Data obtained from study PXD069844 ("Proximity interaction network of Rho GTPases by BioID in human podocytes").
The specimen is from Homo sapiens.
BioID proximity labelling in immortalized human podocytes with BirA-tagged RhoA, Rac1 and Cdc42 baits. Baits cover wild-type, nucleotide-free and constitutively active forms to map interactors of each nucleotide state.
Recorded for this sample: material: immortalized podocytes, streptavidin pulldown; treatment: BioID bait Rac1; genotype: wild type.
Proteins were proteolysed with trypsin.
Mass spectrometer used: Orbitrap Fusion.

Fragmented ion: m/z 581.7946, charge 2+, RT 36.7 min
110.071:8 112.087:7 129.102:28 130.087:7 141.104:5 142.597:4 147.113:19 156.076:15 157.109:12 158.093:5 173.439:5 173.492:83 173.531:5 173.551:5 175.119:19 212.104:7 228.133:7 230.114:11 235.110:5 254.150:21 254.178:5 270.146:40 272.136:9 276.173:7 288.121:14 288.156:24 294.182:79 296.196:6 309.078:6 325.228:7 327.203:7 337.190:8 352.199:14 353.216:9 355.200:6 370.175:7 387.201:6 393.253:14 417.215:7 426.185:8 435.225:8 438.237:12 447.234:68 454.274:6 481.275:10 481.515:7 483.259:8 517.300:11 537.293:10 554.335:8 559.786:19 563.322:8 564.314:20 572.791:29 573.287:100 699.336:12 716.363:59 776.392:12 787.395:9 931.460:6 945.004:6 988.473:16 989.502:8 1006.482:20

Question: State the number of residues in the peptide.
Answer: 11 residues long.

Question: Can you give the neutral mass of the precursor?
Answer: By the relation M = (m/z − 1.00728) × 2, M is 1161.575 Da.

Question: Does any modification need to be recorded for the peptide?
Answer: No reportable modification.

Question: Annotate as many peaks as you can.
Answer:
y1: 175.119
y5: 447.234
y8: 776.392
y10: 1006.482
b3: 387.201
b6: 716.363
b7: 787.395
b9: 931.460
b10: 988.473
y1-H2O: 157.109
y1-NH3: 158.093
y3-NH3: 272.136
b3-NH3: 370.175
b4-NH3: 483.259
b6-NH3: 699.336
prec-H2O²⁺: 572.791
prec-NH3²⁺: 573.287
internal TDA: 288.121
Imm-R-NH3: 112.087

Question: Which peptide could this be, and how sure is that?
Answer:
#1 RTELTDASGGR - secure

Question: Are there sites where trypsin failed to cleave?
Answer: Cleavage was missed after R1, for a total of 1.

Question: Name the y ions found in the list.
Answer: y1, y5, y8 and y10.

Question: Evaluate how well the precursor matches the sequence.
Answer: Since the calculated m/z is 581.7942, the error works out to +0.7 ppm.

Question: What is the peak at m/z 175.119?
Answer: m/z 175.119 = y1; the last residue (R), charge 1+.